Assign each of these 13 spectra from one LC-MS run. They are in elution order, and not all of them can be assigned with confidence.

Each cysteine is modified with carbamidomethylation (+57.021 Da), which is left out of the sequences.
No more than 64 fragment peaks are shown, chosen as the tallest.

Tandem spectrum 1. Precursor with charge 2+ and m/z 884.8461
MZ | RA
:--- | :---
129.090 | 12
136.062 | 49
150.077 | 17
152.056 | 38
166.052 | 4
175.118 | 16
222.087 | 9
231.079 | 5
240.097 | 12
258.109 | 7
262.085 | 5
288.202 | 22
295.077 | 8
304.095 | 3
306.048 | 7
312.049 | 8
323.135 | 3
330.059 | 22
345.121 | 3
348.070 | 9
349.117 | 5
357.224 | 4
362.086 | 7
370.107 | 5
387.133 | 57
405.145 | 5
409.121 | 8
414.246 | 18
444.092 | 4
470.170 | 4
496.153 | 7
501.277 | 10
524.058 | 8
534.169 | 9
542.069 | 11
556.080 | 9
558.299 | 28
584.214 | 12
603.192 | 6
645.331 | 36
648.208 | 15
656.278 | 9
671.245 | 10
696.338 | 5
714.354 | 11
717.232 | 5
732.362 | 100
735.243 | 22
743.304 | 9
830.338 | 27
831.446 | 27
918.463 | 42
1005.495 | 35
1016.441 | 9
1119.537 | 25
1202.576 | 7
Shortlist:
#1 EQM[+15.9949]M[+15.9949]NSSVSSGSGS[+79.9663]LR, 0.98
Elemental formula: C63H110N21O32PS2
Labelled peaks: 732.36 y8-H3PO4, 387.13 b3-H2O, 918.46 y10-H3PO4, 645.33 y7-H3PO4, 1005.50 y11-H3PO4, 558.30 y6-H3PO4, 830.34 y8, 1119.54 y12-H3PO4, 288.20 y2, 735.24 b6-H2O, 414.25 y4-H3PO4, 175.12 y1, 648.21 b5-H2O, 240.10 b2-H2O, 501.28 y5-H3PO4, 656.28 y6, 534.17 b4-H2O, 1016.44 y10, 743.30 y7, 295.08 internal-M[+15.9949]M[+15.9949], 409.12 internal-M[+15.9949]M[+15.9949]N, 496.15 internal-M[+15.9949]M[+15.9949]NS, 258.11 b2, 405.15 b3, 262.09 internal-M[+15.9949]N, 349.12 internal-M[+15.9949]NS, 357.22 y3-H3PO4

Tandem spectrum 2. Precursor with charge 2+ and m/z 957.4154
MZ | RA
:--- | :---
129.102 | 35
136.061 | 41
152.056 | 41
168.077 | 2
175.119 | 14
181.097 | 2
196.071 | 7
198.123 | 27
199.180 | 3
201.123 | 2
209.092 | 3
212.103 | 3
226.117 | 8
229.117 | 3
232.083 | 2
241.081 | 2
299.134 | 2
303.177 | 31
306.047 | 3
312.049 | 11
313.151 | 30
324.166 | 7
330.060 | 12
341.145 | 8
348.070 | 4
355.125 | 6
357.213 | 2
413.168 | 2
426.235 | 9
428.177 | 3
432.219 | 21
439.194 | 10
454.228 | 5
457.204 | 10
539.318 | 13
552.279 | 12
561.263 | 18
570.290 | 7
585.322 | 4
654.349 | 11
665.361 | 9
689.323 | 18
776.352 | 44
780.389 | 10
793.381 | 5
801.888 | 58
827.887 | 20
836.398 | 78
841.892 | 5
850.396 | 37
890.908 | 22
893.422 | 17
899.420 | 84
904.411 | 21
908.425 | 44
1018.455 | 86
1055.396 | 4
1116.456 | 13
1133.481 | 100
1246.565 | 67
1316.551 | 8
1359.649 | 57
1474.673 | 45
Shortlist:
#1 GSS[+79.9663]KDLLDNQSQEEQR, 0.95
#2 GS[+79.9663]SKDLLDNQSQEEQR, 0.05
Localization is not certain.
Elemental formula: C72H121N24O35P
Labelled peaks (best match): 1133.48 y9, 1018.46 y8, 836.40 y14-H3PO4^2+, 1246.57 y10, 801.89 y13^2+, 1359.65 y11, 1474.67 y12, 776.35 y6, 908.43 precursor-H3PO4^2+, 303.18 y2, 904.41 y7, 432.22 y3, 561.26 y4, 689.32 y5, 175.12 y1, 1116.46 y9-NH3, 457.20 b5-H3PO4, 570.29 b6-H3PO4, 793.38 y13-NH3^2+, 229.12 internal-DL, 357.21 internal-KDL, 201.12 internal-DL-CO

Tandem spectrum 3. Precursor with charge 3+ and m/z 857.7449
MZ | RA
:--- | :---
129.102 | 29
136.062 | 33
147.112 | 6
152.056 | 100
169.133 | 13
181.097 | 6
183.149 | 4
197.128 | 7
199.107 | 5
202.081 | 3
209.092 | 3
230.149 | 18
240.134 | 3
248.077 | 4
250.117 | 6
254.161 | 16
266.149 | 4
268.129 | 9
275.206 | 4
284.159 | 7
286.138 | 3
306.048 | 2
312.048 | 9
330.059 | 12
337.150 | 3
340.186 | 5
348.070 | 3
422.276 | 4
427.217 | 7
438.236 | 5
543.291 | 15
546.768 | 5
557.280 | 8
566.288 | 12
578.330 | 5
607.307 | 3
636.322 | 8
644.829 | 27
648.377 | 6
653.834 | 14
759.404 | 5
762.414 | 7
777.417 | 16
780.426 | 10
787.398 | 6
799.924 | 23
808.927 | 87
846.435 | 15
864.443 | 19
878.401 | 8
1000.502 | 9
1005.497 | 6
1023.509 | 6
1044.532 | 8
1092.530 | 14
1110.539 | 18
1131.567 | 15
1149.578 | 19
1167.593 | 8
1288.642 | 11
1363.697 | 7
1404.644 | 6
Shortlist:
#1 EPTKPLESPTSPVSNETTS[+79.9663]SFKK, 0.45
#2 EPTKPLESPTSPVSNETTSS[+79.9663]FKK, 0.40
Localization is not certain.
Labelled peaks (best match): 129.10 y1-H2O, 864.44 b8-H2O, 1149.58 b11-H2O, 1110.54 y10-H3PO4, 777.42 b7-H2O, 653.83 y12-H3PO4^2+, 780.43 y7-H3PO4, 268.13 internal-SPT-H2O, 878.40 y7, 1167.59 b11, 1363.70 b13, 284.16 internal-SPV, 427.22 internal-PLES, 1404.64 y12, 648.38 b6-H2O, 1023.51 y9-H3PO4, 147.11 y1, 340.19 y6-H3PO4^2+, 438.24 b4-H2O, 578.33 y5-H3PO4, 199.11 a2, 422.28 y3, 275.21 y2, 266.15 internal-SPV-H2O, 286.14 internal-SPT, 209.09 b2-H2O

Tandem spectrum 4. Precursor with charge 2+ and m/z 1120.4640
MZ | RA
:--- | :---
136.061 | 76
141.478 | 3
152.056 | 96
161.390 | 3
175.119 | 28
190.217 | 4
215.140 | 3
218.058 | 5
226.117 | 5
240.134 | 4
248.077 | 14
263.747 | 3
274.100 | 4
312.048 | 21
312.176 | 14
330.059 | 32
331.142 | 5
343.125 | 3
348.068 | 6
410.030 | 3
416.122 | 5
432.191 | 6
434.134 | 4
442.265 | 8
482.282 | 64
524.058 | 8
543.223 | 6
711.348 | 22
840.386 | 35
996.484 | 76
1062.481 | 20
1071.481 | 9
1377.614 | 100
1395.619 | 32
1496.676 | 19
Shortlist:
#1 VSEGCLTSS[+79.9663]QDGVENDGLHR, 0.60
#2 VSEGCLTS[+79.9663]SQDGVENDGLHR, 0.30
Localization is not certain.
Labelled peaks (best match): 996.48 y9, 482.28 y4, 840.39 y7, 1395.62 y13-H3PO4, 175.12 y1, 711.35 y6, 1496.68 y14-H3PO4, 312.18 y2, 1071.48 precursor-H3PO4^2+, 432.19 internal-GCLT, 218.06 internal-GC, 331.14 internal-GCL, 434.13 internal-SEGC, 274.10 internal-SEG, 215.14 internal-LT

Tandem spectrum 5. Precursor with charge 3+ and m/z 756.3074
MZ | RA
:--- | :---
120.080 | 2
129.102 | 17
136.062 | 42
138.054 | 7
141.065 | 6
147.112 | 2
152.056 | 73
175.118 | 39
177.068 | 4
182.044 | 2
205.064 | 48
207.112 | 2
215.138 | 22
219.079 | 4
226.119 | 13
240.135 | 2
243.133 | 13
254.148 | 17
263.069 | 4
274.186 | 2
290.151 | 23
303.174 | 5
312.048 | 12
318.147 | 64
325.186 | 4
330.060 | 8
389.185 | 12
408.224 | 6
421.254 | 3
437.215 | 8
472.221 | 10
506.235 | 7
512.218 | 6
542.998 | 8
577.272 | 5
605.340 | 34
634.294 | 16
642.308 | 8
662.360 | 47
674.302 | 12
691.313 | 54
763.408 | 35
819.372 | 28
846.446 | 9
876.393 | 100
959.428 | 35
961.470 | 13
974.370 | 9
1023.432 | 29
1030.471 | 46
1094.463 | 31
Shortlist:
#1 LEEDRCSNS[+79.9663]ADM[+15.9949]TGPSFVR, 0.55
#2 LEEDRCS[+79.9663]NSADM[+15.9949]TGPSFVR, 0.35
Localization is not certain.
Labelled peaks (best match): 662.36 y6, 175.12 y1, 763.41 y7, 605.34 y5, 215.14 a2, 243.13 b2, 961.47 y9-CH4SO, 846.45 y8-CH4SO, 303.17 y5^2+, 421.25 y3, 274.19 y2, 120.08 Imm-F

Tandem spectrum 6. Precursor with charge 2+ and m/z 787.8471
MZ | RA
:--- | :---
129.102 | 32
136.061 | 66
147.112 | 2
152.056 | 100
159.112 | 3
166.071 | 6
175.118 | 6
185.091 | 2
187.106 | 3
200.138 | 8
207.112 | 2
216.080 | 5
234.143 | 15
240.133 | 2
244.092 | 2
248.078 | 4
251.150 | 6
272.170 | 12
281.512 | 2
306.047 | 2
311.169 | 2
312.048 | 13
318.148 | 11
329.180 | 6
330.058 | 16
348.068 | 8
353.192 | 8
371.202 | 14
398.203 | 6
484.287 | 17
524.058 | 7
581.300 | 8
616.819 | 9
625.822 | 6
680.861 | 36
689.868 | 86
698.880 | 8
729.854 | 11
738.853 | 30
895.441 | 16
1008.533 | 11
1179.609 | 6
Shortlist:
#1 KAES[+79.9663]S[+79.9663]LSLDIHSK, 0.45
#2 KAES[+79.9663]SLS[+79.9663]LDIHSK, 0.45
#3 KAESS[+79.9663]LS[+79.9663]LDIHSK, 0.10
Localization is not certain.
Labelled peaks (best match): 129.10 y1-H2O, 738.85 precursor-H3PO4^2+, 484.29 y4, 234.14 y2, 371.20 y3, 353.19 y3-H2O, 581.30 y5-H2O, 200.14 b2, 329.18 b3, 398.20 b4-H3PO4, 147.11 y1, 311.17 b3-H2O

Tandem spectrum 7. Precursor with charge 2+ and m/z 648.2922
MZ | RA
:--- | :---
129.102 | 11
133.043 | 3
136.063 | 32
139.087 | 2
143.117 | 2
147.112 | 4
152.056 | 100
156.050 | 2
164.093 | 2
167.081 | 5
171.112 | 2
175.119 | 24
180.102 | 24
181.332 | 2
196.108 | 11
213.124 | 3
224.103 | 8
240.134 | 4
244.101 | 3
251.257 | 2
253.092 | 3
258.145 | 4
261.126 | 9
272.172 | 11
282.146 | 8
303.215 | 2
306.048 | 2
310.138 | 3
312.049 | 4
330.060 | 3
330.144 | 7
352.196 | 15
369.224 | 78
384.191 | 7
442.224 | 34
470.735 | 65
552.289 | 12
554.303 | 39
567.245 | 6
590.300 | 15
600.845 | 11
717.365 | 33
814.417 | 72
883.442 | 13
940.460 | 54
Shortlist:
#1 SGLGS[+79.9663]PYGQPPR, 0.99
Elemental formula: C53H83N16O20P
Labelled peaks: 369.22 y3, 814.42 y7, 470.74 y9-H3PO4^2+, 940.46 y9-H3PO4, 554.30 y5, 442.22 y8-H3PO4^2+, 717.37 y6, 175.12 y1, 352.20 y3-NH3, 883.44 y8-H3PO4, 272.17 y2, 384.19 b5-H3PO4, 240.13 b3-H2O, 258.15 b3, 171.11 internal-GL, 143.12 internal-GL-CO

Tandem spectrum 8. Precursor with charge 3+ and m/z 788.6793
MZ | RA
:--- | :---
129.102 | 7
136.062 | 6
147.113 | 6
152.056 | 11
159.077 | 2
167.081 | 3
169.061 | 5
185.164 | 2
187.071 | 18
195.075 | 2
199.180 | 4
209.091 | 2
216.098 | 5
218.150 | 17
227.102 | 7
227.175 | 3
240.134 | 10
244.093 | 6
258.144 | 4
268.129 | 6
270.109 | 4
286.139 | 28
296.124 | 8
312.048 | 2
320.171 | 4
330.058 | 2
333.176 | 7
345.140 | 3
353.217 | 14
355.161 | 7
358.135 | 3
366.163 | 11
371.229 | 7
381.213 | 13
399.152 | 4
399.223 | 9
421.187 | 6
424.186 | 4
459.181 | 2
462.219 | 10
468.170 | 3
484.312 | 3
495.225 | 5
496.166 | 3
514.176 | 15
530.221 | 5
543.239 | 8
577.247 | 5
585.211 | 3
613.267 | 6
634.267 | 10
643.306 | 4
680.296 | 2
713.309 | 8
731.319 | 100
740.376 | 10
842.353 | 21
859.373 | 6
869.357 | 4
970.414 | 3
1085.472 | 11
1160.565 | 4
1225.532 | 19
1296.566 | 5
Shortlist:
#1 EGVILTNENAAS[+79.9663]PEQPGDEDAK, 0.99
Elemental formula: C94H151N26O43P
Labelled peaks: 731.32 y7, 286.14 b3, 842.35 y8-NH3, 1225.53 y12-H3PO4, 187.07 b2, 218.15 y2, 514.18 internal-PGDED, 381.21 b4-H2O, 366.16 y7^2+, 1085.47 y10, 462.22 y4, 634.27 y6, 399.22 b4, 713.31 y7-H2O, 543.24 y10^2+, 371.23 a4, 129.10 y1-H2O, 355.16 internal-PEQ, 333.18 y3, 227.10 internal-PE, 244.09 internal-NE, 268.13 b3-H2O, 421.19 y8-H2O^2+, 147.11 y1, 613.27 y12-H3PO4^2+, 859.37 y8, 1296.57 y13-H3PO4, 169.06 b2-H2O, 577.25 y5, 216.10 internal-TN, 399.15 internal-PGDE, 199.18 internal-IL-CO, 258.14 a3, 270.11 internal-PGD, 970.41 y9-H2O, 227.18 internal-IL, 358.14 internal-NEN, 345.14 internal-TNE, 585.21 internal-PGDEDA, 209.09 internal-PE-H2O, 459.18 internal-TNEN, 159.08 a2

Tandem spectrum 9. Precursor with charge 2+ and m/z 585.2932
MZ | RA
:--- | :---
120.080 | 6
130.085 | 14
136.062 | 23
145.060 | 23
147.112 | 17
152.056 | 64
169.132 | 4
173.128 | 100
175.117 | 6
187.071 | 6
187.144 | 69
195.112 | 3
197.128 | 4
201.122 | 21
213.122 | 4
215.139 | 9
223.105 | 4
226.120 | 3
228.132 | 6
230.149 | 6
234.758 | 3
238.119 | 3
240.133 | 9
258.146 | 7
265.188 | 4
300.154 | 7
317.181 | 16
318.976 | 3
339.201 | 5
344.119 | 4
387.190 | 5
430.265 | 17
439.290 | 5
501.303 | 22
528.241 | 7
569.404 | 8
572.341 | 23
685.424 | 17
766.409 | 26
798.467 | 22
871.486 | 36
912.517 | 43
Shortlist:
#1 SLGEIAALTS[+79.9663]K, 0.80
#2 SLGEIAALT[+79.9663]SK, 0.20
Localization is not certain.
Labelled peaks (best match): 173.13 a2, 187.14 internal-LT-CO, 871.49 y9-H3PO4, 572.34 y6-H3PO4, 501.30 y5-H3PO4, 201.12 b2, 430.27 y4-H3PO4, 685.42 y7-H3PO4, 147.11 y1, 317.18 y3-H3PO4, 130.09 y1-NH3, 240.13 b3-H2O, 215.14 internal-LT, 528.24 y4, 300.15 internal-LGE, 258.15 b3, 187.07 internal-GE, 230.15 a3, 387.19 b4, 197.13 internal-LT-H2O

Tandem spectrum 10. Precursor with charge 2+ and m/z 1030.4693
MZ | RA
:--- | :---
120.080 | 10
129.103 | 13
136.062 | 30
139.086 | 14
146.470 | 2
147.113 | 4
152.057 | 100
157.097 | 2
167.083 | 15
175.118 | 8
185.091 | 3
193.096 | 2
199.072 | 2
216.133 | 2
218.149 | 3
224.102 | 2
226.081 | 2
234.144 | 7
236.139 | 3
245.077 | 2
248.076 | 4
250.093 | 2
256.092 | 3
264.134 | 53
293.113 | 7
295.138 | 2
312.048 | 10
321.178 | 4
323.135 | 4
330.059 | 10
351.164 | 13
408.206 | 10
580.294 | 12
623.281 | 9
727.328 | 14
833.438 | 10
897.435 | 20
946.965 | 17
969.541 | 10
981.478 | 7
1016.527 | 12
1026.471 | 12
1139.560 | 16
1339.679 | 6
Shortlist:
#1 S[+79.9663]PPSGSQSLLEGIM[+15.9949]TASSSK, 0.85
#2 SPPS[+79.9663]GSQSLLEGIM[+15.9949]TASSSK, 0.05
#3 SPPSGS[+79.9663]QSLLEGIM[+15.9949]TASSSK, 0.05
Localization is not certain.
Elemental formula: C81H139N22O36PS
Labelled peaks (best match): 264.13 b3-H3PO4, 897.44 y9, 946.97 y19^2+, 1139.56 y11, 167.08 b2-H3PO4, 727.33 y7, 129.10 y1-H2O, 351.16 b4-H3PO4, 580.29 y6, 1026.47 y10, 408.21 y4, 833.44 y9-CH4SO, 623.28 b7-H3PO4, 234.14 y2, 981.48 precursor-H3PO4^2+, 1339.68 y13, 147.11 y1, 321.18 y3, 185.09 internal-PS, 157.10 internal-PS-CO, 216.13 y2-H2O

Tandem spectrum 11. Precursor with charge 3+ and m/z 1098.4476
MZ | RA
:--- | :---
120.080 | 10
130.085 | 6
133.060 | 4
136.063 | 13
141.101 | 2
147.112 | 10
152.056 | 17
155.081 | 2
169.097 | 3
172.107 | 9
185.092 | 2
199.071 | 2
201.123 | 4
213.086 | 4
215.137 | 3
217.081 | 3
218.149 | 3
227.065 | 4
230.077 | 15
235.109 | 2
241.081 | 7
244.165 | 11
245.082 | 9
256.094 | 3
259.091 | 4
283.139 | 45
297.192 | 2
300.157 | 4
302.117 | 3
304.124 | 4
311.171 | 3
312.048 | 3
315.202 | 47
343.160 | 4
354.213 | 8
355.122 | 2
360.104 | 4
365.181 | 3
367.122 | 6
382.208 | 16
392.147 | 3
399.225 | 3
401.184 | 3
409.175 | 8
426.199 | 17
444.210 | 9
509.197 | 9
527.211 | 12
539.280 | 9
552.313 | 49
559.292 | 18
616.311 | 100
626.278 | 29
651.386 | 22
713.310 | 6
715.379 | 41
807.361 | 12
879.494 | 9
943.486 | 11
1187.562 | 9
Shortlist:
#1 EDPGQVSSFFNSEEAES[+79.9663]GEDEDIVGPM[+15.9949]PAK, 0.45
#2 EDPGQVSS[+79.9663]FFNSEEAESGEDEDIVGPM[+15.9949]PAK, 0.25
#3 EDPGQVSSFFNS[+79.9663]EEAESGEDEDIVGPM[+15.9949]PAK, 0.15
Localization is not certain.
Labelled peaks (best match): 616.31 y6, 552.31 y6-CH4SO, 315.20 y3, 283.14 internal-PGQ, 715.38 y7, 626.28 b6, 559.29 y5, 382.21 internal-PGQV, 527.21 b5, 943.49 y9, 120.08 Imm-F, 147.11 y1, 879.49 y9-CH4SO, 1187.56 y11, 509.20 b5-H2O, 241.08 internal-EE-H2O, 713.31 b7, 130.09 y1-NH3, 201.12 y2-NH3, 259.09 internal-EE, 227.07 b2-H2O, 213.09 internal-DP, 360.10 internal-DED, 302.12 internal-GPM[+15.9949], 169.10 internal-PA, 401.18 internal-VGPM[+15.9949], 218.15 y2, 217.08 a2, 155.08 internal-PG, 297.19 y3-H2O, 235.11 internal-SF, 185.09 internal-DP-CO, 141.10 internal-PA-CO

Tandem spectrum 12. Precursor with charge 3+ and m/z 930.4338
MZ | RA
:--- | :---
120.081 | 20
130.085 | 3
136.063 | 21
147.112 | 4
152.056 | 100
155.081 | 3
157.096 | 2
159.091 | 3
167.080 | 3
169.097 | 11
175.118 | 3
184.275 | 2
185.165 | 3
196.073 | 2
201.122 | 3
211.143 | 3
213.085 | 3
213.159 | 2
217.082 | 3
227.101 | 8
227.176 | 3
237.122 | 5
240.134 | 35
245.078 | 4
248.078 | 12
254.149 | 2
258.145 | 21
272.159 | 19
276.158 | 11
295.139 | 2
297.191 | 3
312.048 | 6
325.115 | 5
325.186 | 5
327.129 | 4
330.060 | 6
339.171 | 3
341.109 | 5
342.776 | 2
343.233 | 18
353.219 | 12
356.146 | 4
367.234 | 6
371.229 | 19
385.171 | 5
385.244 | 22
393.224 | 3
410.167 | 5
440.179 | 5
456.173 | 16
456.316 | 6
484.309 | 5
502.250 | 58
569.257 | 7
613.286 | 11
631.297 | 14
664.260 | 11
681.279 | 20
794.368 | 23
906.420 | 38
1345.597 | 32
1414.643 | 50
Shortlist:
#1 VSAILPGAPDNELPS[+79.9663]NEVFQEPEEK, 0.90
Elemental formula: C119H186N29O46P
Labelled peaks: 502.25 y4, 1414.64 y12-H3PO4, 906.42 y7, 240.13 b3-H2O, 1345.60 y24^2+, 385.24 internal-SAIL, 258.15 b3, 120.08 Imm-F, 272.16 internal-SAI, 371.23 b4, 343.23 a4, 456.17 internal-PDNE, 631.30 y5, 353.22 b4-H2O, 169.10 b2-H2O, 276.16 y2, 613.29 y5-H2O, 227.10 internal-EP, 569.26 internal-PDNEL, 456.32 a5, 484.31 b5, 327.13 internal-PDN, 356.15 internal-EPE, 147.11 y1, 213.09 internal-PD, 227.18 internal-IL, 130.09 y1-NH3, 155.08 internal-PG, 211.14 internal-LP, 254.15 internal-SAI-H2O

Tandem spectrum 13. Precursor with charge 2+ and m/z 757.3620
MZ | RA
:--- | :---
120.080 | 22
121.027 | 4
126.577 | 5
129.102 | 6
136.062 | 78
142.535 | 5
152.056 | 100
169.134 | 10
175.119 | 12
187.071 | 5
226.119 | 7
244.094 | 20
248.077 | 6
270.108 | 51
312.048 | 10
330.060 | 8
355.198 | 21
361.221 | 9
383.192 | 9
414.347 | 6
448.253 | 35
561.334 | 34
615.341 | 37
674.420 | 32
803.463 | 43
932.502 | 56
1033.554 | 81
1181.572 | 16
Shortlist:
#1 ADT[+79.9663]LTEEILSSVR, 0.99
Elemental formula: C60H105N16O27P
Labelled peaks: 1033.55 y9, 932.50 y8, 270.11 b3-H3PO4, 803.46 y7, 615.34 y11-H3PO4^2+, 448.25 y4, 561.33 y5, 674.42 y6, 175.12 y1, 361.22 y3, 383.19 b4-H3PO4, 187.07 b2

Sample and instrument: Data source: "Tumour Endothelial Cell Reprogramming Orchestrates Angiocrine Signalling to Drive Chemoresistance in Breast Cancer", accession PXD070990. The sample originates from Mus musculus. The peptides result from digestion with trypsin. Spectra from Q Exactive.